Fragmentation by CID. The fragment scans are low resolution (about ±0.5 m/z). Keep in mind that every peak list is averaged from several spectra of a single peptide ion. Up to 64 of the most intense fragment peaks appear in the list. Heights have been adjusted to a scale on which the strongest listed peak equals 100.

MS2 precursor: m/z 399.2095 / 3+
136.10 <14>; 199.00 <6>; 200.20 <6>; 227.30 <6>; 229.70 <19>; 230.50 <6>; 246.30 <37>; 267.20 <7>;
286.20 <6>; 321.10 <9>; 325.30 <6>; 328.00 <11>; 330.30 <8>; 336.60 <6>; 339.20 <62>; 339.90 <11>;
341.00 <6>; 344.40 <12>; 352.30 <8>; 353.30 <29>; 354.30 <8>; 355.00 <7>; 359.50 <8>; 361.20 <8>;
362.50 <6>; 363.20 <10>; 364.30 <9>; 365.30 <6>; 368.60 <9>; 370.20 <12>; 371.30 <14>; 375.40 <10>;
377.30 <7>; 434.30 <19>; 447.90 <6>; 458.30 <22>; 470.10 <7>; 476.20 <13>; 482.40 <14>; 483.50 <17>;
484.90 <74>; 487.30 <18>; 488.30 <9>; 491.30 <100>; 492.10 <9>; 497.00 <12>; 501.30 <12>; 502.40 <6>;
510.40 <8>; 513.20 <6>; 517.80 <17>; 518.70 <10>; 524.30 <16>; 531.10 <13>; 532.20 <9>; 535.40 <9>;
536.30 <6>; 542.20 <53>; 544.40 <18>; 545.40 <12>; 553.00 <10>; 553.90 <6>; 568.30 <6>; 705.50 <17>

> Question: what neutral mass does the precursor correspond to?
It comes to 1194.607 Da, via (m/z − 1.00728) × 3.

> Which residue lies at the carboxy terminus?
R (arginine).

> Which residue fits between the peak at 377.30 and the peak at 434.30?
The distance between the peaks is 57.00, which fits the residue mass of glycine (G), 57.02.

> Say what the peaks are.
y3 +MAR (377.30), y4 +G (434.30), y5 +G (491.30), y6++ +Y (328.00), y10++ (542.20), b2 +II (227.30), b6 (705.50), b6++ (353.30), b6-H2O++ (344.40), y2 or y5++ (246.30), Imm-Y (136.10), y5 isotope (492.10)

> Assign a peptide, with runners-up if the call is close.
IIVDTYGGMAR, probability 99%

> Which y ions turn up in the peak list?
y3, y4, y5, y6 and y10.

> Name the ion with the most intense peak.
The ion y5 accounts for m/z 491.30: the last 5 residues (GGMAR), charge 1+.

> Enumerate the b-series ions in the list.
b2 and b6.

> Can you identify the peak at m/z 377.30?
At m/z 377.30: y3, corresponding to the last 3 residues (MAR), charge 1+.